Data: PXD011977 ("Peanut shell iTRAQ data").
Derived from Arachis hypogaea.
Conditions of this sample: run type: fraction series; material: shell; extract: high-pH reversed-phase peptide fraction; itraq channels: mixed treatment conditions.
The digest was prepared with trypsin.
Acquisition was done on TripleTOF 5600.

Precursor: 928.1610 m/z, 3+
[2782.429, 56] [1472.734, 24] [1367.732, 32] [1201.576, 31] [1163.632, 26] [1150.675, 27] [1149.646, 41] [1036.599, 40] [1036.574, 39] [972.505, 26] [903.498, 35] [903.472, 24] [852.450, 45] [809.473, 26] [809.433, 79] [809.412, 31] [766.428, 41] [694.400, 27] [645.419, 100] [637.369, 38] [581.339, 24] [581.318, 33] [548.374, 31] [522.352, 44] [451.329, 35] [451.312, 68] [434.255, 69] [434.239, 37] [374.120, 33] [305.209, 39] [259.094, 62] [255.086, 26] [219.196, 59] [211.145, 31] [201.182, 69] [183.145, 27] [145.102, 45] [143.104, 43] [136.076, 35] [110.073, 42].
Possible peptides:
1. (+304.21)-EFLDYNDTIGFIFHEDAK(+304.21) [0.99]
PTMs: an iTRAQ 8-plex tag on the N-terminus and an iTRAQ 8-plex tag on K18
Formula: C115[13C]14H188N28[15N]2O38
Bond coverage: 13 of 17
Source protein: Eukaryotic translation initiation factor 4E-1 (eIF4E, K0P2S0)
Peak annotations:
immonium H	110.073
immonium Y	136.076
whole tag	305.209
b1	434.255
y1	451.312
y2	522.352
b2	581.318
b3	694.400
y4	766.428
b4	809.433
y5	903.472
b5	972.505
y7	1163.632
b7	1201.576
y9	1367.732
b10	1472.734
p	2782.429